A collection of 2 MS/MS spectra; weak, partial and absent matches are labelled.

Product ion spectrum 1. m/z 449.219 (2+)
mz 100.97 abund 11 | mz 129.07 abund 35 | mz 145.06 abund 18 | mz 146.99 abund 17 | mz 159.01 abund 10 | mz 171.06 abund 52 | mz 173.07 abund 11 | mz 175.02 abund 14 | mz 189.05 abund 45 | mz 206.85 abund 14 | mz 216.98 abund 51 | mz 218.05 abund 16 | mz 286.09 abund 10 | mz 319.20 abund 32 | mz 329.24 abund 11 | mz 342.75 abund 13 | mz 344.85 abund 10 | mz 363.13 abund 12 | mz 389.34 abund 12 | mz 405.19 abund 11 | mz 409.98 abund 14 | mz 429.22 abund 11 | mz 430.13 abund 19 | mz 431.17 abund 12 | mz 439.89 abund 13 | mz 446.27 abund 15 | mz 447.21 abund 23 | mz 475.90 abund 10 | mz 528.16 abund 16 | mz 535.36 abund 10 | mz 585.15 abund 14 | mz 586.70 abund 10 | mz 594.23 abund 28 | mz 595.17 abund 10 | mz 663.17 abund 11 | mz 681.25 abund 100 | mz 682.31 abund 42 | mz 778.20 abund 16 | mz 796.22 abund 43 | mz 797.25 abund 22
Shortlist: {"TDSFQTAK": "99%"}
Order not shown by the fragments: none
Peak labels: 129.07 y1-H2O; 146.99 y1; 189.05 a2; 216.98 b2; 218.05 y2; 286.09 b3-H2O; 319.20 y3; 430.13 y4-NH3; 447.21 y4; 594.23 y5; 595.17 y5 iso1; 663.17 b6-NH3; 681.25 y6; 682.31 y6 iso1; 796.22 y7; 797.25 y7 iso1

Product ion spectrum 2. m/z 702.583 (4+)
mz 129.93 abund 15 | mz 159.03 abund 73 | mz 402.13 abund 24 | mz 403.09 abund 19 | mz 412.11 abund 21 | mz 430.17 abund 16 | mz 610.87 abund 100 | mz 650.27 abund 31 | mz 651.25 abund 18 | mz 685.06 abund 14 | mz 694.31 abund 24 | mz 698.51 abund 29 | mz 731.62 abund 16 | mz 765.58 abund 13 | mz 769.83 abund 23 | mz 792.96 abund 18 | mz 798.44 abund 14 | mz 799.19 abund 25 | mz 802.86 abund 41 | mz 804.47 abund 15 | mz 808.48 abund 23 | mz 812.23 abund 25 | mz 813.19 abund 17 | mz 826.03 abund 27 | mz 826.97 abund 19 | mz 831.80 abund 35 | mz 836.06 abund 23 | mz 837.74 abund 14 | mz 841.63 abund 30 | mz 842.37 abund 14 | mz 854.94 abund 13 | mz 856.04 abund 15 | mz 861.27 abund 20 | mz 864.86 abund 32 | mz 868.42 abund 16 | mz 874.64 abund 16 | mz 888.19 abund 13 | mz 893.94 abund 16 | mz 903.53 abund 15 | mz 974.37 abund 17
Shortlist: unassigned

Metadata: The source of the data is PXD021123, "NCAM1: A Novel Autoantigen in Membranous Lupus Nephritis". The origin of the sample is Homo sapiens. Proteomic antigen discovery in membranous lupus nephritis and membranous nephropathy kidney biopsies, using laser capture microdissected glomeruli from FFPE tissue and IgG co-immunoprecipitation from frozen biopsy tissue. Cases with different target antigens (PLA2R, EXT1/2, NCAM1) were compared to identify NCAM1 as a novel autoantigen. Recorded for this sample: material: frozen kidney biopsy tissue; extract: IgG co-immunoprecipitation (protein G beads). The peptides come from proteins digested with trypsin. Acquired on Orbitrap Fusion Lumos with HCD. Fragments were measured at unit resolution, so match them within 0.5 m/z.